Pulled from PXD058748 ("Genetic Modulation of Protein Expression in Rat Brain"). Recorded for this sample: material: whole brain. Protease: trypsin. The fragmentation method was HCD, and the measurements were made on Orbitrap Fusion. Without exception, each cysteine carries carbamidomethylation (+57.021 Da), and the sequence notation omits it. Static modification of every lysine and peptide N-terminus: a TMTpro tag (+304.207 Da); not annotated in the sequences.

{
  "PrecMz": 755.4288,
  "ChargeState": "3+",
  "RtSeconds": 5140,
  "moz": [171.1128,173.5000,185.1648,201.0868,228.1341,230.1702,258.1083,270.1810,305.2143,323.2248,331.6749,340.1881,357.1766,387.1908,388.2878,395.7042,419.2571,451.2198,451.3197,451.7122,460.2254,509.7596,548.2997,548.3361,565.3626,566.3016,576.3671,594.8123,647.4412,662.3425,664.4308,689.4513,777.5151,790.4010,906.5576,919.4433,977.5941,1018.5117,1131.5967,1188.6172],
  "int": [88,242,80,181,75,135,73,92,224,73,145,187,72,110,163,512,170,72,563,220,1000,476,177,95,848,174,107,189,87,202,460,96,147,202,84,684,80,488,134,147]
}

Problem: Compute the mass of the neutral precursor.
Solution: Neutral mass: 2263.265 Da; formula: (m/z − 1.00728) × 3.

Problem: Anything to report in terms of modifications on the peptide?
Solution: Modifications to report: none.

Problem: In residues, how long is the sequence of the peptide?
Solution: 15 residues.

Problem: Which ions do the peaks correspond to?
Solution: 451.3197 y1+; 565.3626 y2+; 664.4308 y3+; 777.5151 y4+; 906.5576 y5+; 977.5941 y6+; 419.2571 b1+; 548.2997 b2+; 662.3425 b3+; 790.4010 b4+; 919.4433 b5+; 1018.5117 b6+; 1131.5967 b7+; 1188.6172 b8+; 548.3361 y2-NH3+; 171.1128 internal IG; 201.0868 internal AE; 228.1341 internal GVA; 258.1083 internal QE; 270.1810 internal VIG; 357.1766 internal QEV; 305.2143 whole tag

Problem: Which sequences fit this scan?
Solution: NENQEVIGVAELVNK
Match probability: 0.99

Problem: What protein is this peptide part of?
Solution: cGMP-dependent 3',5'-cyclic phosphodiesterase (Pde2a, Q01062), residues 497 to 511.

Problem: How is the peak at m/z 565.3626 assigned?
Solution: The peak at m/z 565.3626 comes from y2+, that is, the last 2 residues (NK), charge 1+.

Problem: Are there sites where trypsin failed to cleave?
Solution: Zero missed sites.

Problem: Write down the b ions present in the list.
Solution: b1, b2, b3, b4, b5, b6, b7 and b8.